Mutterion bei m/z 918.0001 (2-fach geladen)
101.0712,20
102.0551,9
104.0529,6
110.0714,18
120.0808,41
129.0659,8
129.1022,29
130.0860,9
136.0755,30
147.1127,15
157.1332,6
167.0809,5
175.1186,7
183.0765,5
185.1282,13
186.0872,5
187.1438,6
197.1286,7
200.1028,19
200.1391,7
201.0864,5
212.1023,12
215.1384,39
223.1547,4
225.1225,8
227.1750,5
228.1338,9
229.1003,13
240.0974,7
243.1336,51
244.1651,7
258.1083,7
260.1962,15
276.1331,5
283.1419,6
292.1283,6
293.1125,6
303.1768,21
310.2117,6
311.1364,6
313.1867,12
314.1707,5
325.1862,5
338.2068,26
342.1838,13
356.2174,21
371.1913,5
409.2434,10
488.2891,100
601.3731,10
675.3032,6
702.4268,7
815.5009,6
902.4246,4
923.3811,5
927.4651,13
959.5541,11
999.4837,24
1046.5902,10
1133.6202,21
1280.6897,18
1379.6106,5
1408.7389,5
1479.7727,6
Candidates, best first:
1) ELLAQFSSGSLTLPMLK: near certain, 99%
Mods: none
Formula: C83H139N19O25S
Mass error: -2.9 ppm
Cleavages seen: 13 of 16
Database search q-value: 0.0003
Source protein: Epiplakin (Eppk1, Q8R0W0)
Taxon: Mus musculus
Measured neutral mass: 1833.986 Da
Identified fragments: y1+ +K (147.1127) | y2+ +L (260.1962) | y4+ +PM (488.2891) | y5+ +L (601.3731) | y6+ +T (702.4268) | y7+ +L (815.5009) | y9+ +GS (959.5541) | y10+ +S (1046.5902) | y11+ +S (1133.6202) | y12+ +F (1280.6897) | y13+ +Q (1408.7389) | y14+ +A (1479.7727) | b2+ +EL (243.1336) | b3+ +L (356.2174) | y1-H2O+ (129.1022) | y1-NH3+ (130.0860) | b2-H2O+ (225.1225) | b3-H2O+ (338.2068) | b4-H2O+ (409.2434) | a1+ (102.0551) | a2+ (215.1384) | int LA-CO (157.1332) | int LA (185.1282) | int AQ (200.1028) | int LL (227.1750) | int PM (229.1003) | int QF (276.1331) | int LAQ (313.1867) | int LPM (342.1838) | Imm-Q (101.0712) | Imm-M (104.0529) | Imm-F (120.0808)

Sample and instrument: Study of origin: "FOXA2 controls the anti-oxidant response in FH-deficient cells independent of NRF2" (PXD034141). Sample species: Mus musculus. Experimental condition: strain: Fh1-/- clone 1 cell line; material: cells; genotype: Fh1 knockout; time: 48 hours culture; extract: RIME immunoprecipitation, on-bead tryptic digest. Protease used: trypsin. Fragmentation was carried out by HCD, with Q Exactive HF as the instrument.